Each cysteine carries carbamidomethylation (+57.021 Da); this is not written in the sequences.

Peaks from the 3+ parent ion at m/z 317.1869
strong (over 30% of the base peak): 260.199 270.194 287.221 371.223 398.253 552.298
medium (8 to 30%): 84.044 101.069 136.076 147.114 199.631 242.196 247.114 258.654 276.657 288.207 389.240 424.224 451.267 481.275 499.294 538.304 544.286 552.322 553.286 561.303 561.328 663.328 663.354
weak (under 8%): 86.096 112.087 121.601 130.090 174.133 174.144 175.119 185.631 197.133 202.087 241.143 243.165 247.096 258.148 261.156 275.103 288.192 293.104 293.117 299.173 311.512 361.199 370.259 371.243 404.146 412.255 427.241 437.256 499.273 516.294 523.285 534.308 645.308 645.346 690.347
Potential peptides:
1) RIQYEIK - 80%
2) something unlisted - 20%
Observed mass: 948.539 Da
Marked peaks: 84.044 imm. E-18, 86.096 imm. L/I, 112.087 imm. R-17, 136.076 imm. Y, 147.114 y1, 199.631 b3(2+), 242.196 a2, 260.199 y2, 270.194 b2, 276.657 y4(2+), 311.512 p-17(3+), 370.259 a3, 371.223 y3-18, 389.240 y3, 398.253 b3, 544.286 b4-17, 552.298 y4, 663.328 y5-17

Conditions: The sample was obtained from Homo sapiens. Raw data were re-searched with three search engines and a combined score under target-decoy FDR control. Runs are repeated analyses of the same fibroblast line, with no experimental groups. Enzyme: trypsin. Measured on TripleTOF 5600.